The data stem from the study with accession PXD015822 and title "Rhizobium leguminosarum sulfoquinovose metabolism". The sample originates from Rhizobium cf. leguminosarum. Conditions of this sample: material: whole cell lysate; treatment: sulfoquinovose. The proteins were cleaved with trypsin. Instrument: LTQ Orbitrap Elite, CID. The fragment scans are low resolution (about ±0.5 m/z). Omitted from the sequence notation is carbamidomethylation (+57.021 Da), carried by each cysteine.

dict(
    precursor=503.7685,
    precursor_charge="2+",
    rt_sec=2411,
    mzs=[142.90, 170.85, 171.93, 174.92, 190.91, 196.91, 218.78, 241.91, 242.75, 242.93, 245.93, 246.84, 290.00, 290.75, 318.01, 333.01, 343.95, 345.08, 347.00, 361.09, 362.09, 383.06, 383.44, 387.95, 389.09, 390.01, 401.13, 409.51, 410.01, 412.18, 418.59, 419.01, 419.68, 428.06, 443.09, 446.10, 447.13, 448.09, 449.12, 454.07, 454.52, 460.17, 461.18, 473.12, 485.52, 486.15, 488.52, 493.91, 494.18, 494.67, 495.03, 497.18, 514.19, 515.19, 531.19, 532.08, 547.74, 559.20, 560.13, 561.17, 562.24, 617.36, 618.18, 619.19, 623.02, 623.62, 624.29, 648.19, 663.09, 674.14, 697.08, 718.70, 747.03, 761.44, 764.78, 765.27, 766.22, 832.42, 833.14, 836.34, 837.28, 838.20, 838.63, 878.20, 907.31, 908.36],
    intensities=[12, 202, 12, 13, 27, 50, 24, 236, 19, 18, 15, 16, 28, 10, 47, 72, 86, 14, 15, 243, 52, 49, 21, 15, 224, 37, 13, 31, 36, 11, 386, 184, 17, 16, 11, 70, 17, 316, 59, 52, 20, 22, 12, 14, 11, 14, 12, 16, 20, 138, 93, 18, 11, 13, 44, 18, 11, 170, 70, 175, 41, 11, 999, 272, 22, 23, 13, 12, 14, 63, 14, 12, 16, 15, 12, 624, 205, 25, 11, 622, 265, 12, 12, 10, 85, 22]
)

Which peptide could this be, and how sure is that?
VAAFGIDSAR
Reliability: 99%
Other possibilities: none in contention

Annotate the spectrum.
y6: 618.18
y7: 765.27
y8: 836.34
y8 2+: 418.59
y4: 448.09
y6 isotope: 619.19
y8 isotope: 837.28
a4: 361.09
b3: 241.91
b4: 389.09
y7 isotope: 766.22
b2: 170.85
y5: 561.17
b6: 559.20
p-H2O 2+: 494.67
y9: 907.31
y3: 333.01
b6 isotope: 560.13
b5: 446.10
b7: 674.14
y4 isotope: 449.12
y9 2+: 454.07
y7 2+: 383.06
a6: 531.19
y5 isotope: 562.24
b4 isotope: 390.01
b9: 832.42
y9 isotope: 908.36
b5 isotope: 447.13

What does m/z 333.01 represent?
Ion y3 is the peak at m/z 333.01: the last 3 residues (SAR), charge 1+.

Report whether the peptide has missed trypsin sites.
No missed sites.